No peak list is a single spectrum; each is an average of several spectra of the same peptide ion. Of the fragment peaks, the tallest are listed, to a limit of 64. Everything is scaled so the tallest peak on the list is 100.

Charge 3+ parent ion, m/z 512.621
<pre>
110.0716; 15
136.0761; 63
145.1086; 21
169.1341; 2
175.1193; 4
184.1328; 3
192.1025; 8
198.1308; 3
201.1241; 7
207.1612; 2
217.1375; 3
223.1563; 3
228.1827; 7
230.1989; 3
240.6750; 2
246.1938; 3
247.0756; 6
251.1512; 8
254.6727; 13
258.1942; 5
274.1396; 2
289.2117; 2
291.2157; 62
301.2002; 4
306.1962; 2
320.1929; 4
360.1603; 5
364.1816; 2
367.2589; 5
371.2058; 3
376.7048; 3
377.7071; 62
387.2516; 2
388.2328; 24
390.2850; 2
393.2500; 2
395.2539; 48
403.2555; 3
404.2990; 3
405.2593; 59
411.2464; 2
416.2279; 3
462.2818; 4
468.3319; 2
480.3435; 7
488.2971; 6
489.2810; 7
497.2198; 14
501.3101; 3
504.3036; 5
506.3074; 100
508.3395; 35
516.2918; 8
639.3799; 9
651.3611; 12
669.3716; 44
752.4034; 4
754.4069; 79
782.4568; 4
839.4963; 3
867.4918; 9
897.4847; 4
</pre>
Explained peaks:
m/z 110.0716: immonium H
m/z 136.0761: immonium Y
m/z 145.1086: cleaved tag
m/z 198.1308: b2++
m/z 223.1563: internal HL-CO
m/z 230.1989: a1
m/z 247.0756: internal MD
m/z 251.1512: internal HL
m/z 254.6727: b3++
m/z 258.1942: b1
m/z 291.2157: y1
m/z 320.1929: b4++
m/z 360.1603: internal LMD
m/z 367.2589: a2
m/z 377.7071: b5++
m/z 387.2516: y2-H2O
m/z 388.2328: y2-NH3
m/z 395.2539: b2
m/z 405.2593: y2
m/z 480.3435: a3
m/z 488.2971: y3-H2O
m/z 489.2810: y3-NH3
m/z 497.2198: internal HLMD
m/z 506.3074: y3
m/z 508.3395: b3
m/z 639.3799: b4
m/z 651.3611: y4-H2O
m/z 669.3716: y4
m/z 754.4069: b5
m/z 782.4568: y5
m/z 839.4963: a6
m/z 867.4918: b6
m/z 897.4847: y6
Best hit: (itraq4)-LHLMDIYTNK(itraq4) - 99%
Mods: an iTRAQ 4-plex tag on the N-terminus and an iTRAQ 4-plex tag on K10; Molecular formula: C64[13C]6H114N16[15N]2O18S; Monoisotopic mass: 1534.8421 Da; Matched intensity: 88%; Order not fixed by the main ion series: none

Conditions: Source organism: Plasmodium falciparum. Fragmentation: HCD.